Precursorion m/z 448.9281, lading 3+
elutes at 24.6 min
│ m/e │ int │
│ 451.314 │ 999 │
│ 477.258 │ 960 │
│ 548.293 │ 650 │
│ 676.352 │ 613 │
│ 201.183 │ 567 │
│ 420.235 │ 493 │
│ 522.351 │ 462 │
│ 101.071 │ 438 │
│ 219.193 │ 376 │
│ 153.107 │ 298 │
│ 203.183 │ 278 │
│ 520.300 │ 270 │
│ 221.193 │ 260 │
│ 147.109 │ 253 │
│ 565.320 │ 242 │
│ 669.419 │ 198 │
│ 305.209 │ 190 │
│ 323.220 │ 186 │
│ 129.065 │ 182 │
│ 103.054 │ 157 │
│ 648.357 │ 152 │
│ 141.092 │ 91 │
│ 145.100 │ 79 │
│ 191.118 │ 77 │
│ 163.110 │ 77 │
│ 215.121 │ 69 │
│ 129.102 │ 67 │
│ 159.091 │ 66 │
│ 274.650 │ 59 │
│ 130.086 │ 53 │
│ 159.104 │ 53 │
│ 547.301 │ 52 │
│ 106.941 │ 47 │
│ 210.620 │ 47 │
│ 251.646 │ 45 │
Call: [iTRAQ8plex]-DGAQFAK[iTRAQ8plex]
Assignment confidence: confident, 99%
PTMs: an iTRAQ 8-plex tag on the N-terminus and an iTRAQ 8-plex tag on K7
Molecular formula: C46[13C]14H97N15[15N]2O17
Monoisotopic mass: 1343.7659 Da
Precursor error: -2.5 ppm
Share of listed intensity explained: 62%
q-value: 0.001
Source protein: Fructose-bisphosphate aldolase (aldo-1, A0A0V1EJJ9)
Neutral mass: 1343.762 Da
Order not fixed by the main ion series: none
Fragment matches: [(451.31, "y1"), (477.26, "b2"), (548.29, "b3"), (676.35, "b4"), (420.24, "b1"), (522.35, "y2"), (101.07, "imm(Q)"), (520.30, "a3"), (669.42, "y3"), (305.21, "tag ion"), (129.07, "internal GA"), (648.36, "a4")]

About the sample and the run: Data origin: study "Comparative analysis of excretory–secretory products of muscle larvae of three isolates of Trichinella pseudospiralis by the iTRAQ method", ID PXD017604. Source species: Trichinella pseudospiralis. The sample: material: excretory-secretory products of muscle larvae; time: muscle larva stage; isolates mixed: USA, Australia, Russia (2 channels each). The proteins had been digested by trypsin. Spectra were acquired on Q Exactive.